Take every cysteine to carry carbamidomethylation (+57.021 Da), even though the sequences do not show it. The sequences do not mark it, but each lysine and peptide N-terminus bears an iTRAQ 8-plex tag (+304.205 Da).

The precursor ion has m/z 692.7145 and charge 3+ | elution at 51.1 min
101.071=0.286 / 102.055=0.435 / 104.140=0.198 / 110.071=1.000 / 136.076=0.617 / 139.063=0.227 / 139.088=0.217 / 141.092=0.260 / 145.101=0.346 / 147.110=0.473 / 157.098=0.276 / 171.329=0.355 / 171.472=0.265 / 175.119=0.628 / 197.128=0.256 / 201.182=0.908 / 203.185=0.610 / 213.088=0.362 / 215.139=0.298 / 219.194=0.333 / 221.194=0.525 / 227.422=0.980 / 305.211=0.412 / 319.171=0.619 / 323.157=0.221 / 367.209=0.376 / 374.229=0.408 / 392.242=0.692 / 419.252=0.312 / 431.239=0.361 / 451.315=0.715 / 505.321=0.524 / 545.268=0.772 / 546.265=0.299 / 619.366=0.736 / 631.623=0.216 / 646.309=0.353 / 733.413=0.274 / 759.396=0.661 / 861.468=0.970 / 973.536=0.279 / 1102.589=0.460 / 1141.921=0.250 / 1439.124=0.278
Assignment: SLNNQIETLLTPEGSR (high, 99%)
Theoretical neutral mass: 2075.1166 Da
Precursor mass error: +2.5 ppm
Intensity explained: 40%
Backbone bonds with an ion: 12 of 15
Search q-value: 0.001
Order not shown by the fragments: T8-L9, P12-E13, G14-S15
What each peak is:
175.119 → y(1)
319.171 → y(3)
545.268 → y(5)
646.309 → y(6)
759.396 → y(7)
973.536 → y(9)
1102.589 → y(10)
392.242 → b(1)
505.321 → b(2)
619.366 → b(3)
733.413 → b(4)
861.468 → b(5)
101.071 → Q immonium
102.055 → E immonium
305.211 → cleaved tag

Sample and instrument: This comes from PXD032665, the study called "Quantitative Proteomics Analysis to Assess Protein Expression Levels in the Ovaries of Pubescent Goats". Biological source: Capra hircus. Ovarian proteins extracted, trypsin digested, iTRAQ labelled and pooled; Easy-nLC 1200 C18 nano-LC (60 min gradient) coupled to Orbitrap Exploris 480, nano-ESI positive, data-dependent acquisition with HCD. Experimental condition: strain: Anhui white goat; material: ovary; itraq mix: prepubertal and pubertal ovaries. Enzymatic digestion was performed using trypsin.